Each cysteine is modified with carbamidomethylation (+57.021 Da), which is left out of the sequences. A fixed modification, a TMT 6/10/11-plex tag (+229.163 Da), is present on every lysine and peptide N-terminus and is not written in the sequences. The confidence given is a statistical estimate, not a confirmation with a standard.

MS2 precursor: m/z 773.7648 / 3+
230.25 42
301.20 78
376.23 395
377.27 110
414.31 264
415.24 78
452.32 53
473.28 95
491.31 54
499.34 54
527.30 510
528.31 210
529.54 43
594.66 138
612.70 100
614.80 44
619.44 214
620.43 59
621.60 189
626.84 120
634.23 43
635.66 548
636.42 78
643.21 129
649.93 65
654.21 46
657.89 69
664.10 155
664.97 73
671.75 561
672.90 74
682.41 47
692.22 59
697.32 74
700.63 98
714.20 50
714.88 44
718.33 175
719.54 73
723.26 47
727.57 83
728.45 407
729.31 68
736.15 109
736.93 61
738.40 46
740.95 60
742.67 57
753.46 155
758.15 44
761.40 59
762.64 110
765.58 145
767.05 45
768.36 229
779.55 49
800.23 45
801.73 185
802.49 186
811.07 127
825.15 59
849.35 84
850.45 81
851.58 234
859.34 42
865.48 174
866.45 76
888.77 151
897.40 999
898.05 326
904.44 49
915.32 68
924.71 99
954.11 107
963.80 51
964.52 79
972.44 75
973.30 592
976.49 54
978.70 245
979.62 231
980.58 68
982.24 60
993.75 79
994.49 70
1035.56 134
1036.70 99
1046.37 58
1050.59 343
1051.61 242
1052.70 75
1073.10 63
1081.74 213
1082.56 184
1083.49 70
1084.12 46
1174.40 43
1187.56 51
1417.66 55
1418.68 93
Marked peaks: 301.20 [b1]; 376.23 [y1]; 377.27 [y1 M+1]; 414.31 [b2]; 415.24 [b2 M+1]; 473.28 [y2-H2O]; 491.31 [y2]; 499.34 [a3]; 527.30 [b3]; 528.31 [b3 M+1]; 594.66 [y8^2]; 619.44 [y3]; 620.43 [y3 M+1]; 635.66 [b11^2]; 643.21 [y9^2]; 664.10 [b12^2]; 671.75 [y10^2]; 718.33 [y4]; 736.15 [y11^2]; 762.64 [y12-H2O^2]; 801.73 [b14^2]; 849.35 [b7]; 865.48 [y5]; 866.45 [y5 M+1]; 897.40 [y15^2]; 976.49 [y6-NH3]; 978.70 [b8]; 993.75 [y6]; 1035.56 [b9]; 1036.70 [b9 M+1]; 1050.59 [y7]; 1051.61 [y7 M+1]; 1187.56 [y8]
What it could be:
1. ALLPPGAEGPHGQFVQDK - almost certain, 99%
Elemental formula: C100[13C]8H169N25[15N]2O29 | Calculated mass: 2318.2789 Da | Precursor error: -2.7 ppm | Share of listed intensity explained: 50% | Neutral mass: 2318.273 Da | Stretches of unproven order: P4-A7

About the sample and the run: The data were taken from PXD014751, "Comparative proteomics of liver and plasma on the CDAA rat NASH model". Species: Rattus norvegicus. Sample conditions: strain: Han Wistar (RjHan:WI); time: 12 weeks on diet; diet: CDAA and CSAA animals mixed in one TMT plex. Protease used: trypsin. The peptide ions were fragmented by CID; the mass spectrometer was Orbitrap Fusion Lumos. Expect fragment mass errors of up to 0.5 m/z.